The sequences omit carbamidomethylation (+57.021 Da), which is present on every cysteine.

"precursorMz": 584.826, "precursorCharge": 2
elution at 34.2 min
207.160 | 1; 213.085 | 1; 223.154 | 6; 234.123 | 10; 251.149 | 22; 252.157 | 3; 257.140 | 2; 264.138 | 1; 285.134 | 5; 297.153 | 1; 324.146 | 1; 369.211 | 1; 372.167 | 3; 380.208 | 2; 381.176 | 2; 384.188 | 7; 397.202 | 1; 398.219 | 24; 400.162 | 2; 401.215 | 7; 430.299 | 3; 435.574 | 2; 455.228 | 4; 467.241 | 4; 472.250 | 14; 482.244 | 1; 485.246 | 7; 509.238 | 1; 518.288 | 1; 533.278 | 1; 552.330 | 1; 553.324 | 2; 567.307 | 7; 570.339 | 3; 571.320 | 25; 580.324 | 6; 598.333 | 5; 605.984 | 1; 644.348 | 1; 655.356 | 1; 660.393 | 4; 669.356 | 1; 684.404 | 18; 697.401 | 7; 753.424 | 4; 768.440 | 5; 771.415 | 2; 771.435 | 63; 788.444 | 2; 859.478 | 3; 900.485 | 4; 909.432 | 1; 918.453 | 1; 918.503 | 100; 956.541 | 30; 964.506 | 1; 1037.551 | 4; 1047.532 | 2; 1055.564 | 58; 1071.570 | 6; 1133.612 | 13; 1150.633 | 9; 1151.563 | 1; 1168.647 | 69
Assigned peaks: 918.503 = y8, 1168.647 = prec, 771.435 = y7, 1055.564 = y9, 571.320 = y5, 398.219 = b3, 251.149 = b2, 684.404 = y6, 472.250 = y4, 485.246 = b4, 401.215 = y3, 384.188 = y3-17, 697.401 = b6, 223.154 = a2, 580.324 = b5-18, 598.333 = b5, 768.440 = b7, 285.134 = internal HF, 467.241 = b4-18, 455.228 = y4-17, 753.424 = y7-18, 900.485 = y8-18, 1037.551 = y9-18, 372.167 = internal HFS, 570.339 = a5, 380.208 = b3-18, 257.140 = internal HF-28
Best hit: LHFSLVAPER
Match confidence: 99%
Competing matches: none in contention
Formula: C54H85N15O14
Theoretical neutral mass: 1167.6400 Da
Explained intensity: 79%
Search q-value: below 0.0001
Organism: Caulobacter vibrioides
Neutral mass: 1167.637 Da

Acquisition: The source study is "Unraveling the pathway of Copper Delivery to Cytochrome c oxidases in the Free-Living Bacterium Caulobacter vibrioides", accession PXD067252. The specimen is from Caulobacter vibrioides NA1000. The sample: strain: NA1000; material: whole cells. Cleaved with trypsin. Instrument = timsTOF Pro.